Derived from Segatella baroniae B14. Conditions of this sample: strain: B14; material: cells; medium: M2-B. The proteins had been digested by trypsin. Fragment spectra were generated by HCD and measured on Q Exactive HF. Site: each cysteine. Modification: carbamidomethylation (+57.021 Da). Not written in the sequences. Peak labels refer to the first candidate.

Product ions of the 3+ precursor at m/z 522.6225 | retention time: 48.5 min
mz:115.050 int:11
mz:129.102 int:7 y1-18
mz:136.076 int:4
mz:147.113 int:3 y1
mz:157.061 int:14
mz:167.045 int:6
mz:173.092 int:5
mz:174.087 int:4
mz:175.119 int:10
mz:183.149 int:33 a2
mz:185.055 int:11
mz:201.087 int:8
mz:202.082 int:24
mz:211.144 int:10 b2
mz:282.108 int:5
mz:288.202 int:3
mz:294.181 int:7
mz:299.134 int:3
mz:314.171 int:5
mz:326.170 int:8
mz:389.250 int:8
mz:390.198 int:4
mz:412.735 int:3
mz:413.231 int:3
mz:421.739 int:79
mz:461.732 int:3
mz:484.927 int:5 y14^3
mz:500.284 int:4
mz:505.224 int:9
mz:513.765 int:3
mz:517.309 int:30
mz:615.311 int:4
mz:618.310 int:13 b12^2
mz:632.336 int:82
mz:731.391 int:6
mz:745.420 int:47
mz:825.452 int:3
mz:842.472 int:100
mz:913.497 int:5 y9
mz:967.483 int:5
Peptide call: IPADQKPGIEDALAK (prob. 0.90)
Elemental formula: C69H116N18O23; Precursor error: -0.3 ppm; Explained intensity: 13%; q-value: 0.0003; Protein match: Chaperone protein DnaK (dnaK, D8DYF6); Residues: 552-566